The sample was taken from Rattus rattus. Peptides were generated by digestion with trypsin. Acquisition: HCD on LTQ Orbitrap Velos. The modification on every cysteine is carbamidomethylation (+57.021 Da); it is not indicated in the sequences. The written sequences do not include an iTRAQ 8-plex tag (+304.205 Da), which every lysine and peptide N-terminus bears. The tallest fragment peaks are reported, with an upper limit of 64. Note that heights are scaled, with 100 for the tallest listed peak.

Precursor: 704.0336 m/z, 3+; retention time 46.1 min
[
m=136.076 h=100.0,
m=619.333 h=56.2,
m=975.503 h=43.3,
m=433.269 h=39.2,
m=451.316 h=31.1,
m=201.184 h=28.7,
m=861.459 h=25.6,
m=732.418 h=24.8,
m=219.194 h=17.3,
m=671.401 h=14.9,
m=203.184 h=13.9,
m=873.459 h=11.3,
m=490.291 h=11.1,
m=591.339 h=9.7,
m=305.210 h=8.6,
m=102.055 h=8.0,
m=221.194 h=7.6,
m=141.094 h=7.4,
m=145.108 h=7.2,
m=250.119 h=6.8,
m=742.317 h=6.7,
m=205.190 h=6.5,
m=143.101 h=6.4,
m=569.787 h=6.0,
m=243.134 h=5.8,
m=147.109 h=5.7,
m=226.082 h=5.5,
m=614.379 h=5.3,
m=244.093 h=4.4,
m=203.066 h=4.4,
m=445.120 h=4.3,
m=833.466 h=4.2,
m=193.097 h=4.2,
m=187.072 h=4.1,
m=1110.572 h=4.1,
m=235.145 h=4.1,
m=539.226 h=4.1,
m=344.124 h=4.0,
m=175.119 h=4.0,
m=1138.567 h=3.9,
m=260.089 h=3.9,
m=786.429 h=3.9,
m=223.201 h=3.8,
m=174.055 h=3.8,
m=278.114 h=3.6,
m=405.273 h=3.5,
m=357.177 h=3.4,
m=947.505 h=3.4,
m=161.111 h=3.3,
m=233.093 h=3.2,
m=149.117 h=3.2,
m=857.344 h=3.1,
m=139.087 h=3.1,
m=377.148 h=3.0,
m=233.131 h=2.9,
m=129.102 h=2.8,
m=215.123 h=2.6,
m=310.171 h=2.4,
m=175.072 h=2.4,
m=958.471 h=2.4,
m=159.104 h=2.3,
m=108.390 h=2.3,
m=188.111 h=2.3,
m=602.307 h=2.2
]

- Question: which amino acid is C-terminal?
  Lysine [K].

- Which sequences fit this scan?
  QGELENYVSDGYK (very high)

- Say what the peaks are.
  immonium E (102.055), immonium Y (136.076), int. SD-CO (175.072), int. GE (187.072), int. SD (203.066), int. EN-H2O (226.082), int. EL (243.134), int. EN (244.093), int. NY-CO (250.119), int. SDG (260.089), int. NY (278.114), intact tag (305.210), int. LEN (357.177), a1 (405.273), b1 (433.269), y1 (451.316), b2 (490.291), a3 (591.339), b3-NH3 (602.307), y2 (614.379), b3 (619.333), y3 (671.401), b4 (732.418), y4 (786.429), a5 (833.466), b5 (861.459), y5 (873.459), a6 (947.505), b6-NH3 (958.471), b6 (975.503), a7 (1110.572), b7 (1138.567)

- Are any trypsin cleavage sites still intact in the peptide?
  No, none.